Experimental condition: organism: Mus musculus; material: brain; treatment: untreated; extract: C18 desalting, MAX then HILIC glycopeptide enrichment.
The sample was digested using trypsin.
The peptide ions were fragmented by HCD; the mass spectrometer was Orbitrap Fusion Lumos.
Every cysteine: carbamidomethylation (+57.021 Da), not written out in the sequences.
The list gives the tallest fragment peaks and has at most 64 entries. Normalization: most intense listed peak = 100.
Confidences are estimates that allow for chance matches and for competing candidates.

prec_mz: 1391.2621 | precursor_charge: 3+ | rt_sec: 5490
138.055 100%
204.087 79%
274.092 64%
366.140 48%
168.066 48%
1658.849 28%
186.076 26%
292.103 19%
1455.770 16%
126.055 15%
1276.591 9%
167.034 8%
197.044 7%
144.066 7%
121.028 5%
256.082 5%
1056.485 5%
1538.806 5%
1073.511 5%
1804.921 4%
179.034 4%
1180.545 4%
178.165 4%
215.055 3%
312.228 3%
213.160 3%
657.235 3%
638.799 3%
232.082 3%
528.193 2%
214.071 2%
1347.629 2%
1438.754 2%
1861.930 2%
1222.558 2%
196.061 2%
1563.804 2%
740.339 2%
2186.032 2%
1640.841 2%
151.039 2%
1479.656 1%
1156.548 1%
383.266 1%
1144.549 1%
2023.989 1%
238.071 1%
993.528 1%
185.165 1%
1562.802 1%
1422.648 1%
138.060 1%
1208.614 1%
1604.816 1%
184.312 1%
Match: VLVAPPSEEANTTK plus an N-glycan near 2716 Da; its composition is open
Confidence: 0.90
Labelled peaks: 1073.511 [y10], 1144.549 [y11], 213.160 [b2], 312.228 [b3], 383.266 [b4], 993.528 [b10], 1208.614 [b12], 1056.485 [y10-NH3], 185.165 [a2], 138.055 [ox HexNAc fragment], 144.066 [ox HexNAc fragment], 168.066 [ox HexNAc-2H2O], 186.076 [ox HexNAc-H2O], 204.087 [ox HexNAc], 274.092 [ox NeuAc-H2O], 292.103 [ox NeuAc], 366.140 [ox HexHexNAc], 528.193 [ox Hex2HexNAc], 657.235 [ox HexHexNAcNeuAc], 1455.770 [Y0], 1658.849 [Y1], 1804.921 [Y1+Fuc], 1861.930 [Y2], 2023.989 [Y3], 2186.032 [Y4]